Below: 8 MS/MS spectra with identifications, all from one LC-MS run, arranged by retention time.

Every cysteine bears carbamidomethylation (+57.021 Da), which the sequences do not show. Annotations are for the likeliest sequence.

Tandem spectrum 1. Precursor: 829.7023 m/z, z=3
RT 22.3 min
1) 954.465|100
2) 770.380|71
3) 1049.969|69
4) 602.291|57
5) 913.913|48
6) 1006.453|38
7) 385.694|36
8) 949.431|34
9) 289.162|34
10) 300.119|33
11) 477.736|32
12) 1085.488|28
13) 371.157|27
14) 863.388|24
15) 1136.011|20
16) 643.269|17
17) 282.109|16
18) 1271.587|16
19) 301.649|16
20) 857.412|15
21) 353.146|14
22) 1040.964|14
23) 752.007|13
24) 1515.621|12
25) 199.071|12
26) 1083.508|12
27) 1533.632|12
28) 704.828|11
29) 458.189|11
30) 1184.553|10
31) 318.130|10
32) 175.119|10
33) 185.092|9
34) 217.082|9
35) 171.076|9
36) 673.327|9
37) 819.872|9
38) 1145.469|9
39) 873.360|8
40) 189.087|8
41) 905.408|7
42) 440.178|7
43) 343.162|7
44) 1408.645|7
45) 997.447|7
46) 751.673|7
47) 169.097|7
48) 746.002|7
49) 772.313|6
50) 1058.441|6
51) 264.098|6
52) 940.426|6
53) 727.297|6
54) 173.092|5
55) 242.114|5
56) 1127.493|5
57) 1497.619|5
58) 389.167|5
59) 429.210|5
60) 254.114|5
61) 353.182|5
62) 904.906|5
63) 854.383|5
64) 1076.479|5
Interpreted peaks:
954.465 → y10
770.380 → y8
1049.969 → y21^2+
602.291 → y6
913.913 → y18^2+
1006.453 → y20^2+
385.694 → y8^2+
949.431 → y19^2+
289.162 → y3
300.119 → b3-H2O
477.736 → y10^2+
1085.488 → y22^2+
371.157 → b4-H2O
863.388 → y17^2+
1136.011 → y23^2+
643.269 → b7-H2O
1271.587 → y13
301.649 → y6^2+
857.412 → y9
1040.964 → y21-H2O^2+
1515.621 → b15-H2O
199.071 → b2-H2O
1083.508 → y11
1533.632 → b15
704.828 → y14^2+
458.189 → b5-H2O
1184.553 → y12
318.130 → b3
175.119 → y1
185.092 → internal PS
217.082 → b2
673.327 → y7
819.872 → y16^2+
189.087 → a2
905.408 → y18-NH3^2+
1408.645 → y14
997.447 → y20-H2O^2+
169.097 → internal PA
940.426 → y19-H2O^2+
173.092 → internal TA
1127.493 → y23-NH3^2+
389.167 → b4
429.210 → y9^2+
353.182 → internal PSPA
904.906 → y18-H2O^2+
854.383 → y17-H2O^2+
1076.479 → y22-H2O^2+
Peptide call: ESTASNATSTEHSTEPSPAPTDGGR
Match confidence: 0.99
Chemical formula: C98H155N31O45 | Explained intensity: 87% | Backbone bonds with an ion: 19 of 24 | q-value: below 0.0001 | Source protein: Golgin subfamily A member 5 (Golga5, G3I1H4) | Location: 198-222 | Species: Cricetulus griseus

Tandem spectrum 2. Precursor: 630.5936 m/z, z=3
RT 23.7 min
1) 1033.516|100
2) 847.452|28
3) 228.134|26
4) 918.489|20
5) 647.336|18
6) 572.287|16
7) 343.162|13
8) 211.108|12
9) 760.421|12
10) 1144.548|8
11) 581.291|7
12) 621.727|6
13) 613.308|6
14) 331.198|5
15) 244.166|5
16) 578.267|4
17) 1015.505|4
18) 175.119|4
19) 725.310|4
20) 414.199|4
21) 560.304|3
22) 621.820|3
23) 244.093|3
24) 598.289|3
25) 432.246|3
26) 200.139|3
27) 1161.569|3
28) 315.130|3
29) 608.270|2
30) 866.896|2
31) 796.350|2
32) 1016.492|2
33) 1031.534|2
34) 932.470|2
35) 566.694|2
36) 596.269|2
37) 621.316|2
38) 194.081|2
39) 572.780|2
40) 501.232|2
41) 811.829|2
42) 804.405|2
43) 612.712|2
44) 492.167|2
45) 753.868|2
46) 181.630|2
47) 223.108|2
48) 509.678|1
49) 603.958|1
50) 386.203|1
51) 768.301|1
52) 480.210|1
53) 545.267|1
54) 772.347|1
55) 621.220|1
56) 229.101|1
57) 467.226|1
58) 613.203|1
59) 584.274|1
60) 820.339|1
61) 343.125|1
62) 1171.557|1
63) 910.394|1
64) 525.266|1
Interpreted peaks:
175.119 → y1
725.310 → y5
608.270 → b5
796.350 → y6
596.269 → y4
811.829 → y13-NH3^2+
223.108 → a2
768.301 → b6
467.226 → y3
820.339 → y13^2+
910.394 → y7
Peptide call: YSNKDCPDNAEEYER
Match confidence: 0.90
Chemical formula: C77H112N22O32S | Explained intensity: 6% | Backbone bonds with an ion: 9 of 14 | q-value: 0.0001
Another precursor seems to contribute: VQDASLSQTSPK/2 at m/z 630.83, with b2 228.134, y2 244.166, y3 331.198, b3 343.162, b4 414.199, y4 432.246, b5 501.232, y5 560.304, y6 647.336, y7 760.421, y8 847.452, y9 918.489, y10 1033.516

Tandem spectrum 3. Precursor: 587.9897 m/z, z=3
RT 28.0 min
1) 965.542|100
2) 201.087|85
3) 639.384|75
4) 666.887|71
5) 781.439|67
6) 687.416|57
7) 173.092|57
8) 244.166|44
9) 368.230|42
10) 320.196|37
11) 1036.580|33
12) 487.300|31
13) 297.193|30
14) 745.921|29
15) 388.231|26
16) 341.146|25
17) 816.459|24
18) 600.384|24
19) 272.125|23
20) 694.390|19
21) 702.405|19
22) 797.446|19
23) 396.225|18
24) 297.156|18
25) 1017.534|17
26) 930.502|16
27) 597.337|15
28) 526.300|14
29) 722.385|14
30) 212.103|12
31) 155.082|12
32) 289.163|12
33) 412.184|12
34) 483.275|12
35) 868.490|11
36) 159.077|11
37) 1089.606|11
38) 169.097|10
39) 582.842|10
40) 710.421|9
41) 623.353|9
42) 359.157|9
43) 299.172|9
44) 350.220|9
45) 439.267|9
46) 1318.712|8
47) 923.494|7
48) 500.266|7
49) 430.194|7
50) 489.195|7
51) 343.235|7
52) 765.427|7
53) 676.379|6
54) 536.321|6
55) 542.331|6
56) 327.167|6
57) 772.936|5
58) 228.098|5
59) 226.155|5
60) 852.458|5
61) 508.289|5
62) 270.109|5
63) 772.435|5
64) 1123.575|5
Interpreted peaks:
965.542 → y10
201.087 → b2
639.384 → y6
666.887 → y14^2+
781.439 → y17^2+
173.092 → a2
244.166 → y2
368.230 → internal APAK
320.196 → y6^2+
1036.580 → y11
297.193 → internal PAK
745.921 → y16^2+
341.146 → b4-H2O
272.125 → b3
702.405 → y15^2+
797.446 → y8
396.225 → internal PAQV
297.156 → internal PAQ
412.184 → b5-H2O
483.275 → y10^2+
868.490 → y9
169.097 → internal AP
582.842 → y12^2+
710.421 → y7
359.157 → b4
299.172 → internal AQV
430.194 → b5
343.235 → y3
536.321 → internal PAKAPA
542.331 → y5
327.167 → internal ASAP
772.936 → y17-H2O^2+ isotope
226.155 → y2-H2O
772.435 → y17-H2O^2+
1123.575 → b13
Peptide call: AEASAPAKAPASAPAQVPK
Match confidence: 0.99
Chemical formula: C77H128N22O25 | Explained intensity: 70% | Backbone bonds with an ion: 14 of 18 | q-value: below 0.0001
Another precursor seems to contribute: ASSNESLVVNR/2 at m/z 588.31, with b2 159.077, y2 289.163, y3 388.231, y4 487.300, b5 489.195, y5 600.384, y6 687.416, y7 816.459, y8 930.502, y9 1017.534

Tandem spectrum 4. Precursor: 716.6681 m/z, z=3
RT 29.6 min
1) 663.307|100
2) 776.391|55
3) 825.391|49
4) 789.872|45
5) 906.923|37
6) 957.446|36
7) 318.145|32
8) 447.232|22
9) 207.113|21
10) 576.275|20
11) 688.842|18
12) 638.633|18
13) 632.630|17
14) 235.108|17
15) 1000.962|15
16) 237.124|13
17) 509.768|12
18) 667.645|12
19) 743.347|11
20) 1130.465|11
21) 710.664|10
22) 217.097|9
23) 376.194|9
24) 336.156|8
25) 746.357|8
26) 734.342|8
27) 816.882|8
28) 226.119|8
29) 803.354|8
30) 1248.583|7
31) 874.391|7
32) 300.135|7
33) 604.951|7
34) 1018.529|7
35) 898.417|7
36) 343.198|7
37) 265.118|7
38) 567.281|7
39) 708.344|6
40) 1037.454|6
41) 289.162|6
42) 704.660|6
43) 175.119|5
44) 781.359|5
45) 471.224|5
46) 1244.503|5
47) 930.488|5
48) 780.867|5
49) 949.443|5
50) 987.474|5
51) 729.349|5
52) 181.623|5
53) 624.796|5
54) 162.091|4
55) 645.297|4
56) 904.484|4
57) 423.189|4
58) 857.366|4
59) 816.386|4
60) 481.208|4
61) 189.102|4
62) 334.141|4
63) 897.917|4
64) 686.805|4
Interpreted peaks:
663.307 → y7
776.391 → y8
825.391 → y16^2+
789.872 → y15^2+
906.923 → y17^2+
957.446 → y18^2+
318.145 → b3-H2O
447.232 → y5
207.113 → a2
576.275 → y6
688.842 → y13^2+
638.633 → y18^3+
235.108 → b2
1000.962 → y19^2+
237.124 → internal TY-CO
509.768 → y10^2+
667.645 → y19^3+
743.347 → b13^2+
1130.465 → b10
710.664 → precursor-H2O^3+
217.097 → b2-H2O
376.194 → y4
336.156 → b3
746.357 → y14^2+
734.342 → b13-H2O^2+
816.882 → y16-NH3^2+
1248.583 → y12
604.951 → y17^3+
1018.529 → y10
898.417 → y17-NH3^2+
265.118 → internal TY
567.281 → y11^2+
289.162 → y3
175.119 → y1
781.359 → y15-NH3^2+
1244.503 → b11
780.867 → y15-H2O^2+
624.796 → y12^2+
645.297 → y7-H2O
904.484 → y9
423.189 → internal STYA
816.386 → y16-H2O^2+
481.208 → b4-H2O
897.917 → y17-H2O^2+
686.805 → b12^2+
Peptide call: FSTYASDKDDNKLSEASGGR
Match confidence: 0.99
Chemical formula: C89H138N26O36 | Explained intensity: 86% | Backbone bonds with an ion: 18 of 19 | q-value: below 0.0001

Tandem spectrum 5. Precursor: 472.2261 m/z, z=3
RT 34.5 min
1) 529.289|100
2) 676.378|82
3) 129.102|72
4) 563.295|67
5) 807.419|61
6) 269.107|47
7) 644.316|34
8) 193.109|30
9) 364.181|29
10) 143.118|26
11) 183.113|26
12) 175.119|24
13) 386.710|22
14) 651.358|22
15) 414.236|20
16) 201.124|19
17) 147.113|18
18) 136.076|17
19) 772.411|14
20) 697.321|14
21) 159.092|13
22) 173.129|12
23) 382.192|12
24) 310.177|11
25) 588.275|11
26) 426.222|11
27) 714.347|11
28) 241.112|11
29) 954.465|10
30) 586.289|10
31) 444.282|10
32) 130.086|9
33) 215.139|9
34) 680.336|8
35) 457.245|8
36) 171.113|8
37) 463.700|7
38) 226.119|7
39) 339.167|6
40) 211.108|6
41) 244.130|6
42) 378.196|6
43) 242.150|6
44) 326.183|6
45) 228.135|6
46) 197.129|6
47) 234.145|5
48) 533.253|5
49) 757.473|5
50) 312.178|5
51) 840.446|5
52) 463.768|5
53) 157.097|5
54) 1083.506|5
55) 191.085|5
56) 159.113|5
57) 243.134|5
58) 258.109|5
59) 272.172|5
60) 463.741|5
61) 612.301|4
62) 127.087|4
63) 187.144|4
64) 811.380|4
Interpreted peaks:
175.119 → y1
651.358 → y5
382.192 → y6-NH3^2+
954.465 → y8
326.183 → y5^2+
533.253 → y9-H2O^2+
1083.506 → y9
191.085 → a2
Peptide call: MSLESSEPEHIR
Match confidence: 0.90
Chemical formula: C58H95N17O22S | Explained intensity: 8% | Backbone bonds with an ion: 4 of 11 | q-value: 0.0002

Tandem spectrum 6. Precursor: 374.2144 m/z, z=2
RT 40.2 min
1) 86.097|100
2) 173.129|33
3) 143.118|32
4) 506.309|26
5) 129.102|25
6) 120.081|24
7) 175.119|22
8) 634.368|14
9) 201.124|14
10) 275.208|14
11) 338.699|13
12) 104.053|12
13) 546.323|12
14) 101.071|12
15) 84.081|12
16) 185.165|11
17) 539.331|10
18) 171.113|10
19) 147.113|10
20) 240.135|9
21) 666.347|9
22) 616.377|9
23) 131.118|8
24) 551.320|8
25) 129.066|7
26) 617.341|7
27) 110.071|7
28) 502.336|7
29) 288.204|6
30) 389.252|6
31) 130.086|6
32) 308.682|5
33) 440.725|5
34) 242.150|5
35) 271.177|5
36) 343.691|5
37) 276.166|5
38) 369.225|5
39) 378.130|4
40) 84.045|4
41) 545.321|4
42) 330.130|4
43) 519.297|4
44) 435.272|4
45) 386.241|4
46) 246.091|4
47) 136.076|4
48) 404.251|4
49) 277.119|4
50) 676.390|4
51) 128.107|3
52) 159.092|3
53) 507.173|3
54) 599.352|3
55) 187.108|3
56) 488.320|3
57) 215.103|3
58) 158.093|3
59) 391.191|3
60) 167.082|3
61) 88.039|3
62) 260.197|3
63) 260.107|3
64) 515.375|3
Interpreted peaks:
86.097 → immonium L/I
175.119 → y1
104.053 → immonium M
616.377 → y6
502.336 → y4
389.252 → y3
271.177 → y5-H2O^2+
276.166 → y2
246.091 → b3
599.352 → y6-NH3
158.093 → y1-NH3
Peptide call: MGGLITR
Match confidence: 0.95
Chemical formula: C31H58N10O9S | Explained intensity: 28% | Backbone bonds with an ion: 5 of 6 | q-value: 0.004 | Source protein: Uncharacterized protein (I79_007043, G3H9H1) | Location: 53-59 | Species: Cricetulus griseus
Another precursor seems to contribute: AGLVDDFEKK/3 at m/z 374.53, with b2 129.066, y1 147.113, b3 242.150, y2 275.208, y3 404.251, y4 551.320, y5 666.347

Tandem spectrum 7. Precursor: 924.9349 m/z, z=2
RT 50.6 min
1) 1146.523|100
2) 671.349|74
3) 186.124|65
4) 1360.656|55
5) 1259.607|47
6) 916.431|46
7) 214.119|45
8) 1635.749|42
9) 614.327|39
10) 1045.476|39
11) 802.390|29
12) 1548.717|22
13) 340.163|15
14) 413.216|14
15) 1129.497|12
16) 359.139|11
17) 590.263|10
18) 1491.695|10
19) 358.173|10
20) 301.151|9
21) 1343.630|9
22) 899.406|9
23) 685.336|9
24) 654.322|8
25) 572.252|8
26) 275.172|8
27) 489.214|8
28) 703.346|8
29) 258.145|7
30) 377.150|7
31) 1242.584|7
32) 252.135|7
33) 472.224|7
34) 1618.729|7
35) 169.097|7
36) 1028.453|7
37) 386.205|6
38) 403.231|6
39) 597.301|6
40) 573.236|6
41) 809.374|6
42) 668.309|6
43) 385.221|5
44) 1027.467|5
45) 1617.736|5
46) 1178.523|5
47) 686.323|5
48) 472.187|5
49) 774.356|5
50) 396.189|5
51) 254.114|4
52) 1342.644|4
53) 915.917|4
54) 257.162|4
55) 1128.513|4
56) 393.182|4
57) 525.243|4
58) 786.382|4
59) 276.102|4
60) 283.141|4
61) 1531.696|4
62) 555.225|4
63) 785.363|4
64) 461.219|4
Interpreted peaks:
1146.523 → y10
671.349 → y6
186.124 → a2
1360.656 → y12
1259.607 → y11
916.431 → y8
214.119 → b2
1635.749 → y15
614.327 → y5
1045.476 → y9
802.390 → y7
1548.717 → y14
340.163 → b4-H2O
1129.497 → y10-NH3
590.263 → b6
1491.695 → y13
358.173 → b4
301.151 → b3
1343.630 → y12-NH3
899.406 → y8-NH3
685.336 → b7-H2O
654.322 → y6-NH3
572.252 → b6-H2O
275.172 → y2
489.214 → b5
703.346 → b7
258.145 → y2-NH3
377.150 → internal SGMT
1242.584 → y11-NH3
1618.729 → y15-NH3
1028.453 → y9-NH3
386.205 → y3-NH3
403.231 → y3
597.301 → y5-NH3
573.236 → b6-NH3
809.374 → y15-H2O^2+
385.221 → y3-H2O
1027.467 → y9-H2O
1617.736 → y15-H2O
1178.523 → b11
686.323 → b7-NH3
472.187 → b5-NH3
1342.644 → y12-H2O
257.162 → y2-H2O
1128.513 → y10-H2O
786.382 → b8-H2O
276.102 → internal SGM
283.141 → b3-H2O
1531.696 → y14-NH3
785.363 → y7-NH3
461.219 → a5
Peptide call: NVSGMTLTENMGPNQQK
Match confidence: 0.99
Chemical formula: C74H125N23O28S2 | Explained intensity: 91% | Backbone bonds with an ion: 13 of 16 | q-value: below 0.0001

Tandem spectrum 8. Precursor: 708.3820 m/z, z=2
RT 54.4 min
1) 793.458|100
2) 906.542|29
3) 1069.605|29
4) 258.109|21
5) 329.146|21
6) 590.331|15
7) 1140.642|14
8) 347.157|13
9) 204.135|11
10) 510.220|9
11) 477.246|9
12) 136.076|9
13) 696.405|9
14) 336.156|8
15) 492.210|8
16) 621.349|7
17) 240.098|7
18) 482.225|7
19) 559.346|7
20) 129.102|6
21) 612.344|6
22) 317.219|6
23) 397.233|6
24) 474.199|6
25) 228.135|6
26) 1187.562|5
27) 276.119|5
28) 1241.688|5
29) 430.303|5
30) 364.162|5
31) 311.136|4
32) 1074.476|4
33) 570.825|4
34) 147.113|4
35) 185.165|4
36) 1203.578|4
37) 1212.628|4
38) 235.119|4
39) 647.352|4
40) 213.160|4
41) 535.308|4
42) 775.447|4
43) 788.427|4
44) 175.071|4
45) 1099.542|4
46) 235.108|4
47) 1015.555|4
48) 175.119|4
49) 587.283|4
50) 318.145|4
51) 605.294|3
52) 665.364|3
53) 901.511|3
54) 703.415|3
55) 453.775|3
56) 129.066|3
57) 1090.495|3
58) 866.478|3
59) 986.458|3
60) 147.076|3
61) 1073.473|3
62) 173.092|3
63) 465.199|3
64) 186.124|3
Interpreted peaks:
793.458 → y7
906.542 → y8
1069.605 → y9
258.109 → b3-H2O
329.146 → b4-H2O
590.331 → internal PHELL
1140.642 → y10
347.157 → b4
204.135 → y2
510.220 → b5
477.246 → internal LPHE
136.076 → immonium Y
696.405 → y6
336.156 → internal TAY
492.210 → b5-H2O
621.349 → y11^2+
482.225 → a5
559.346 → y5
129.102 → y1-H2O
612.344 → y11-H2O^2+
317.219 → y3
397.233 → y7^2+
276.119 → b3
1241.688 → y11
430.303 → y4
364.162 → internal PHE
570.825 → y10^2+
147.113 → y1
1212.628 → b11
235.119 → internal PH
647.352 → internal PHELLG
535.308 → y9^2+
775.447 → y7-H2O
175.071 → b2
1099.542 → b10
235.108 → internal AY
318.145 → internal TAY-H2O
605.294 → b6-H2O
453.775 → y8^2+
986.458 → b9
147.076 → a2
173.092 → internal TA
186.124 → y2-H2O
Peptide call: SSTAYLPHELLGK
Match confidence: 0.99
Chemical formula: C64H102N16O20 | Explained intensity: 84% | Backbone bonds with an ion: 11 of 12 | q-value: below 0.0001

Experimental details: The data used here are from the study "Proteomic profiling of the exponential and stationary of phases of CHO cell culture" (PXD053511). Derived from Cricetulus griseus. The sample: strain: CHO-K1GS (non-antibody producing); material: cell pellet; medium: CD FortiCHO with 4 mM L-glutamine; treatment: cycloheximide before harvest; dose: 100 µg/ml for 5 min; time: 96 h (exponential phase). Peptides were produced with trypsin as the protease. Measured on Orbitrap Eclipse (HCD).